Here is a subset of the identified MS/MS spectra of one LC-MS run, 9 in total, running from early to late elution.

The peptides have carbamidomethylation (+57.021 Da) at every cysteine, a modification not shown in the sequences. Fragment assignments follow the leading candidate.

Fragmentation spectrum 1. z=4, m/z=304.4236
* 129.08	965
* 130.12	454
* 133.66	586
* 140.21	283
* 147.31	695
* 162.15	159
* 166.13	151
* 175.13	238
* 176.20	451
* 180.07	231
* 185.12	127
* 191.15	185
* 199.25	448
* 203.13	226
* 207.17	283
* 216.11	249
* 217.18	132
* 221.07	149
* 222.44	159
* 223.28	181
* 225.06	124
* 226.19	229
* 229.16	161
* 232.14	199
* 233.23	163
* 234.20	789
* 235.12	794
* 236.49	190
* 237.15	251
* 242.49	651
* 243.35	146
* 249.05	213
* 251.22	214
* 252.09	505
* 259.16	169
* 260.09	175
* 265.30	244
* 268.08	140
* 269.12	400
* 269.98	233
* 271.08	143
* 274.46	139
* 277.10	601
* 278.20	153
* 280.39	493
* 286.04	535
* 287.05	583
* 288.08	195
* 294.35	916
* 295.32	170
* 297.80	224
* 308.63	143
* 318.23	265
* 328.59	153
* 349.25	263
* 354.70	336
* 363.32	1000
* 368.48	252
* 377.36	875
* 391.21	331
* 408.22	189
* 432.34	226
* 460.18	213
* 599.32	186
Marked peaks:
y(1) +K: 147.31
y(2) +S: 234.20
y(3) +D: 349.25
y(5) +HL: 599.32
b(2) +HR: 294.35
b(3) +P: 391.21
b(6)++ +KPH: 377.36
b(6)+++: 252.09
y(1)-H2O: 129.08
a(3): 363.32
Possible identities:
- HRPKPHLDSK 99%
PTMs: none
Explained intensity: 31%
Bond coverage: 7 of 9
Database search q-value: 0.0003
Taxon: Homo sapiens

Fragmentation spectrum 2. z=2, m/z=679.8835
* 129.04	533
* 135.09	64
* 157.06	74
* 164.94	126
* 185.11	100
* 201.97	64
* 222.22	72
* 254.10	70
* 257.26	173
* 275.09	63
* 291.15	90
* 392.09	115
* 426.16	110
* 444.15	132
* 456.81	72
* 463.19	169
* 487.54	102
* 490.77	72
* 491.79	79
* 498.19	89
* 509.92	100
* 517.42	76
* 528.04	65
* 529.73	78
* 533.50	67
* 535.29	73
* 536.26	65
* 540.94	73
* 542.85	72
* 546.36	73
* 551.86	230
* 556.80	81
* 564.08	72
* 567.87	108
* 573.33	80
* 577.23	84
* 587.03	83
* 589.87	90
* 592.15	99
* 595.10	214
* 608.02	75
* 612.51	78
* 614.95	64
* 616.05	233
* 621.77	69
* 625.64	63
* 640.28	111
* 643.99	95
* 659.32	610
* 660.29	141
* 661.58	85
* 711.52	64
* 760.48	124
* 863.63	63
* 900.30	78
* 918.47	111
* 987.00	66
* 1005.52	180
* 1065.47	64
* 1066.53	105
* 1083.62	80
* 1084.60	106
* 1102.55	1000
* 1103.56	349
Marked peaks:
y(3) +SGK: 291.15
y(4) +T: 392.09
y(5) +A: 463.19
y(7) +PV: 659.32
y(8) +T: 760.48
y(10) +SA: 918.47
y(11) +S: 1005.52
y(12) +P: 1102.55
y(12)++: 551.86
y(13)++ +K: 616.05
b(2) +KK: 257.26
y(1)-H2O: 129.04
y(12)-H2O: 1084.60
y(7) isotope: 660.29
y(12) isotope: 1103.56
Possible identities:
- KKPSSATPVATSGK 99%
PTMs: none
Explained intensity: 50%
Bond coverage: 9 of 13
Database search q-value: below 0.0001
Taxon: Homo sapiens

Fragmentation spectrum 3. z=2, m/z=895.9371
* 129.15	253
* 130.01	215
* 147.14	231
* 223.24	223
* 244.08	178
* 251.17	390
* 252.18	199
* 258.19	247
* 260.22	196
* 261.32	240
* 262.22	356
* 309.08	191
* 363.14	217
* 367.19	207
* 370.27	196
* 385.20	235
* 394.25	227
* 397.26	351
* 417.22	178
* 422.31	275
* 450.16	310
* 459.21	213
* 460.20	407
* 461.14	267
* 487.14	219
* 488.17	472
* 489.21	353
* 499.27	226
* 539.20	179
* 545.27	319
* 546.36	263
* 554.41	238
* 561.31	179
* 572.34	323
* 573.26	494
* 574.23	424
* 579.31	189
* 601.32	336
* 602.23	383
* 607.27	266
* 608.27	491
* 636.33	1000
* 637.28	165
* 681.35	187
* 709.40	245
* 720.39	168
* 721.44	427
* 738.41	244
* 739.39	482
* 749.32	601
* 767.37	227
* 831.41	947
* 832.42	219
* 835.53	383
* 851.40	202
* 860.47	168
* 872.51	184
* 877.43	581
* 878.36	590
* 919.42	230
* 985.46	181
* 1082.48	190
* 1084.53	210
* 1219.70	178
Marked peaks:
y(1) +K: 147.14
y(2) +D: 262.22
y(3) +T: 363.14
y(4) +S: 450.16
y(5) +E: 579.31
y(8) +LVQ: 919.42
y(8)++: 460.20
y(9) +Y: 1082.48
y(10) +H: 1219.70
b(5): 572.34
b(6) +H: 709.40
b(7) +Y: 872.51
b(8) +L: 985.46
b(9) +V: 1084.53
y(1)-H2O: 129.15
y(2)-H2O: 244.08
y(5)-H2O: 561.31
b(4)-H2O: 417.22
b(5)-H2O: 554.41
a(6): 681.35
Possible identities:
- FSVTHHYLVQESTDK 99%
PTMs: none
Explained intensity: 24%
Bond coverage: 10 of 14
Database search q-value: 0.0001
Taxon: Homo sapiens

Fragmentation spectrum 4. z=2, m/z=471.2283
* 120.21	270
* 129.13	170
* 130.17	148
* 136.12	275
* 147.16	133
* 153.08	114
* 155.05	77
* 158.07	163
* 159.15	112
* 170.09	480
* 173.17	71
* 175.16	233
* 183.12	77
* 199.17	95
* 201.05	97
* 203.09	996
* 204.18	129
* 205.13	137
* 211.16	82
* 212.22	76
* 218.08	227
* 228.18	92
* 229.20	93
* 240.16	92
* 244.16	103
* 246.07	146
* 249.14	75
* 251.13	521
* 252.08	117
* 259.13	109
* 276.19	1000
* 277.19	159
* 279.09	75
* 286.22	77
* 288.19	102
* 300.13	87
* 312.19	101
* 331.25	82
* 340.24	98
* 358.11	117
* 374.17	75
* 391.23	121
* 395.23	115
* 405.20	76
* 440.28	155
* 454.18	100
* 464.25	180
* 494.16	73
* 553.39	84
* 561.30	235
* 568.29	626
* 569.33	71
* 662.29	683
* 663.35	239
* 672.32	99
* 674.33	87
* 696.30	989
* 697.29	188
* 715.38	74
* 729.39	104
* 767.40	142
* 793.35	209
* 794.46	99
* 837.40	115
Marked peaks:
y(1) +R: 175.16
y(2) +A: 246.07
y(3) +Q: 374.17
y(6) +KEY: 794.46
b(2) +M(ox)K: 276.19
b(3) +E: 405.20
b(4) +Y: 568.29
b(5) +Q: 696.30
b(6) +A: 767.40
y(2)-H2O: 228.18
y(2)-NH3: 229.20
b(2)-NH3: 259.13
imm. Y: 136.12
b(4) isotope: 569.33
b(5) isotope: 697.29
Possible identities:
- M(ox)KEYQAR 99%
PTMs: oxidation on M1
Explained intensity: 34%
Bond coverage: 6 of 6
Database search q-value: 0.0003
Taxon: Homo sapiens

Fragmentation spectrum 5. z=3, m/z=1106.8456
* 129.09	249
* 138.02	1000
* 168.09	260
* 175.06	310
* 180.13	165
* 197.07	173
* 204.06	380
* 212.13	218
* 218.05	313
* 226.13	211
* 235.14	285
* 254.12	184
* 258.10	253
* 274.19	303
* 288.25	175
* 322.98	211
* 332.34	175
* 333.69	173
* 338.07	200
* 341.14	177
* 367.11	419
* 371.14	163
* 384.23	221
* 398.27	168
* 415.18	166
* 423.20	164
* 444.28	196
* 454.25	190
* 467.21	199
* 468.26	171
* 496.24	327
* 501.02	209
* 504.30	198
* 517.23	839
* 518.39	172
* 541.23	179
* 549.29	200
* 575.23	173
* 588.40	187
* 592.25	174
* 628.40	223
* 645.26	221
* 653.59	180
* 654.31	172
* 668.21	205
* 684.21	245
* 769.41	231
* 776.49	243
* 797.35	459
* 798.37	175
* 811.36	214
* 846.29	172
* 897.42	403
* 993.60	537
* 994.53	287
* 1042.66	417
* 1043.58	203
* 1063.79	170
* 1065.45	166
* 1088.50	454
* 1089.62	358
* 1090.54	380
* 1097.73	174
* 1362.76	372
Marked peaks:
y(2) +AK: 218.05
y(4) +YD: 496.24
y(6) +GM: 684.21
y(7) +L: 797.35
y(9) +PV: 993.60
b(3) +TQH: 367.11
b(4) +S: 454.25
b(5) +S: 541.23
b(6) +L: 654.31
b(8) +DQ: 897.42
y(1)-H2O: 129.09
b(2)-H2O: 212.13
b(7) or b(15)++: 769.41
y(7) isotope: 798.37
y(9) isotope: 994.53
Possible identities:
- TQHSSLDQSSPPQSGVSTSYNHPVLGMYDAK 90%
PTMs: none
Explained intensity: 26%
Bond coverage: 10 of 30
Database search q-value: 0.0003
Taxon: Homo sapiens

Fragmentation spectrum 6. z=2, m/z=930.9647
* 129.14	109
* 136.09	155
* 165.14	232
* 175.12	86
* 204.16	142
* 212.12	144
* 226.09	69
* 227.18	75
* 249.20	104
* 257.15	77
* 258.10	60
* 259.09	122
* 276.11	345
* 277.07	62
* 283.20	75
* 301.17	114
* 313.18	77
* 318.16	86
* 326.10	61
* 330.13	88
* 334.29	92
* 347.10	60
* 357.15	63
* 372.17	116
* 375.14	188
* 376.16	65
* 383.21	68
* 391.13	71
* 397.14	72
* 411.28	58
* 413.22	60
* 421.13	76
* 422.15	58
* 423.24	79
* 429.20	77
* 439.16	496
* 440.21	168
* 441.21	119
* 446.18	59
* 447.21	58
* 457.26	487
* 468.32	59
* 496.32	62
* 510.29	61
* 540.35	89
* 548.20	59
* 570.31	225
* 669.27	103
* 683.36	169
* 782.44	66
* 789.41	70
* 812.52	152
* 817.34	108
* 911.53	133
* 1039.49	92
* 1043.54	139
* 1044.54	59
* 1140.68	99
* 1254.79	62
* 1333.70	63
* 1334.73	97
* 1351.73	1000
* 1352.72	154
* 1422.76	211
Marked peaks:
y(2) +GK: 204.16
y(3) +N: 318.16
y(4) +E: 447.21
y(5) +T: 548.20
b(3) +LYG: 334.29
y(1)-H2O: 129.14
y(3)-NH3: 301.17
y(4)-H2O: 429.20
b(2)-H2O: 259.09
a(2): 249.20
a(7): 789.41
b(7) or y(8): 817.34
y(10) or b(9): 1043.54
imm. Y: 136.09
Possible identities:
- LYGAQFHPEVGLTENGK picked at isotope +1 85%
- another sequence or form 15%
PTMs: none
Explained intensity: 17%
Bond coverage: 5 of 16

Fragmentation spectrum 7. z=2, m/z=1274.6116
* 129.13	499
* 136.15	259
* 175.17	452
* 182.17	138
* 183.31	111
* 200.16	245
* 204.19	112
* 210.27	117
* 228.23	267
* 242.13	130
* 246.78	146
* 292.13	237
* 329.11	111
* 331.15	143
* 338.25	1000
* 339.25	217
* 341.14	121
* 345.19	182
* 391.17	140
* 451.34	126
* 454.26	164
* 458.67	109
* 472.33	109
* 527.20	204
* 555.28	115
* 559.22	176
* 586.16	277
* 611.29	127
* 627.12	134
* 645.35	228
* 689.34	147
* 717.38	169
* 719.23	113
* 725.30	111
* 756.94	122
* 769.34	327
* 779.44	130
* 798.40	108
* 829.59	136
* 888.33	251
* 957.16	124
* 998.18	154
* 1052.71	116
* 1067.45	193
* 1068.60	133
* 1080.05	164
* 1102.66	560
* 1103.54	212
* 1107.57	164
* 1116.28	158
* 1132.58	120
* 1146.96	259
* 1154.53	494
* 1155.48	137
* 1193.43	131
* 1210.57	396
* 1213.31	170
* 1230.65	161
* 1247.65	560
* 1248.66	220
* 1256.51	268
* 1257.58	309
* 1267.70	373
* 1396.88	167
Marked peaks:
y(1) +R: 175.17
y(2) +Y: 338.25
y(6): 769.34
y(9) +GLQ: 1067.45
y(10) +S: 1154.53
y(11) +I: 1267.70
y(21)++: 1210.57
b(2) +QV: 228.23
b(3) +Y: 391.17
b(18)++: 998.18
b(2)-H2O: 210.27
b(5)-NH3: 559.22
b(8)-NH3: 888.33
a(2): 200.16
imm. Y: 136.15
y(9) isotope: 1068.60
y(10) isotope: 1155.48
Possible identities:
- QVYKGEEATFQISGLQTNTDYR 90%
PTMs: none
Explained intensity: 37%
Bond coverage: 10 of 21
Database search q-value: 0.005
Taxon: Homo sapiens

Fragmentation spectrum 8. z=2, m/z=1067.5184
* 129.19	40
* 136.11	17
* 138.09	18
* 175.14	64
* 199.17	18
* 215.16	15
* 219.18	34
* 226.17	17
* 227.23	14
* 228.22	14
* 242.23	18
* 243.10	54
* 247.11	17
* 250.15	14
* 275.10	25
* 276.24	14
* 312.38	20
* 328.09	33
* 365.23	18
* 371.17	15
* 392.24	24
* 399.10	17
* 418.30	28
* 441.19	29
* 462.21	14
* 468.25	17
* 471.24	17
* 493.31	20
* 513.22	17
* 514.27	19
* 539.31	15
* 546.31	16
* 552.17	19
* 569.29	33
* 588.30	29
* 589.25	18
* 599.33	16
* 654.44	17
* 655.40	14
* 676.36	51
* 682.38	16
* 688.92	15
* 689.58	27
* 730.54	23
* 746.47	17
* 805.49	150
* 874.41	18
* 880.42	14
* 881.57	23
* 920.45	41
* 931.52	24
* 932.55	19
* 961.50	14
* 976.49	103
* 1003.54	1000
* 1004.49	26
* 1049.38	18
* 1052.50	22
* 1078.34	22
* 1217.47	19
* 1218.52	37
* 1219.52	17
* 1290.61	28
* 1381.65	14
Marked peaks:
y(1) +R: 175.14
b(2) +MS: 219.18
b(4) +HH: 493.31
a(3): 328.09
y(8) or b(9): 1003.54
Possible identities:
- MSHHPSGLRAGFSSTSYRR 90%
PTMs: none
Explained intensity: 44%
Bond coverage: 3 of 18
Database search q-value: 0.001
Taxon: Homo sapiens

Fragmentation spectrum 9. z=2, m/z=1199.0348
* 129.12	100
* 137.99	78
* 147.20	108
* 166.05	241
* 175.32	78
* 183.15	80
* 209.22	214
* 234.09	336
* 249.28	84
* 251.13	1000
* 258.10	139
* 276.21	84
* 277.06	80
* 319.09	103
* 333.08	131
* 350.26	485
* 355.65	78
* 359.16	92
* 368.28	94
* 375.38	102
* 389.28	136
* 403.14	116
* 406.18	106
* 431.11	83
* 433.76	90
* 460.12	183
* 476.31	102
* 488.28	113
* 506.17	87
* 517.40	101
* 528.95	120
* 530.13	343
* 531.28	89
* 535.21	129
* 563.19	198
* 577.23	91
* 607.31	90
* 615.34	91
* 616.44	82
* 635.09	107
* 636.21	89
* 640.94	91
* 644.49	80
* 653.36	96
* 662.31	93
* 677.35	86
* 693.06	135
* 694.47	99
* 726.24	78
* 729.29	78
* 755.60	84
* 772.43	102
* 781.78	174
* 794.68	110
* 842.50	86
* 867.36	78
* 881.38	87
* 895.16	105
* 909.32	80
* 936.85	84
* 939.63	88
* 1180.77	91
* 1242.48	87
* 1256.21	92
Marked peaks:
y(1) +K: 147.20
y(2) +E: 276.21
y(3) +L: 389.28
y(4) +A: 460.12
y(5) +F: 607.31
b(2) +IH: 251.13
b(3) +V: 350.26
b(7): 662.31
y(1)-H2O: 129.12
y(2)-H2O: 258.10
b(7)-H2O: 644.49
Possible identities:
- IHVPASGYCCLECGDAFALEK 90%
PTMs: only the fixed ones
Explained intensity: 30%
Bond coverage: 8 of 20
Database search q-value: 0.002
Taxon: Homo sapiens

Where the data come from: Taxonomy: Homo sapiens. The sample: run type: fraction series; strain: HCCLM3; material: cultured cells; health: hepatocellular carcinoma; medium: DMEM with 10% fetal bovine serum; extract: whole-cell lysate tryptic peptides, high-pH reversed-phase fractionated; fraction: 4. The proteins had been digested by trypsin. Note that the data were acquired on Q Exactive HF with HCD fragmentation. Low-resolution MS/MS; allow 0.5 m/z on fragment masses.